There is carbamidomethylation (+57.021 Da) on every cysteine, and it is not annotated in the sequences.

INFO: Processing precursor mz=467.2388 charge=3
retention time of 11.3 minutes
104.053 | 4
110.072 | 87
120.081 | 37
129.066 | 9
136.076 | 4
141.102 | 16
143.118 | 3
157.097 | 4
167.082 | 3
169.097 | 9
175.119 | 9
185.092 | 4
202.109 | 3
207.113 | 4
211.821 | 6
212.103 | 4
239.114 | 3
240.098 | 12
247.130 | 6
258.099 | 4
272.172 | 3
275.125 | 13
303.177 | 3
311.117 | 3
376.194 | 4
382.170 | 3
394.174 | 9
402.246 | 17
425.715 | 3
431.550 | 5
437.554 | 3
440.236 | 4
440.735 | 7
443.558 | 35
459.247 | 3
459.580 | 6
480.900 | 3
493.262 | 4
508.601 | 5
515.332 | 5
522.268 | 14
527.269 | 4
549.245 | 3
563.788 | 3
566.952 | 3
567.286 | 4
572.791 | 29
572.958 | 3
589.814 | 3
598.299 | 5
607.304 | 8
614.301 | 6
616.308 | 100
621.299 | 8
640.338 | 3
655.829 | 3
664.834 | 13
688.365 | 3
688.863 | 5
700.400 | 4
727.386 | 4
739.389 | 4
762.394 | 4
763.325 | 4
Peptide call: APSTYTYTSRPR - 99%
Chemical formula: C61H94N18O20
Calculated monoisotopic mass: 1398.6892 Da
Share of listed intensity explained: 42%
Cleavages seen: 7 of 11
Protein match: Radial spoke head protein 3 homolog (RSPH3, Q86UC2)
Position in protein: 154-165
Organism: Homo sapiens
Order not fixed by the main ion series: T6-R10
Peak assignments:
y10++	616.308
y11+++	443.558
y9++	572.791
a2	141.102
y8++	522.268
y11++	664.834
b2	169.097
y1	175.119
y10-H2O++	607.304
y7++	440.735
Imm-Y	136.076
y6-NH3	762.394
y9-H2O++	563.788
y2	272.172
y11-H2O++	655.829

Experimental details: The material is from Homo sapiens. Sample conditions: strain: U2OS; material: cells; method: Q Exactive HF; fraction: F5. Peptides were generated by digestion with trypsin. Fragmentation: HCD.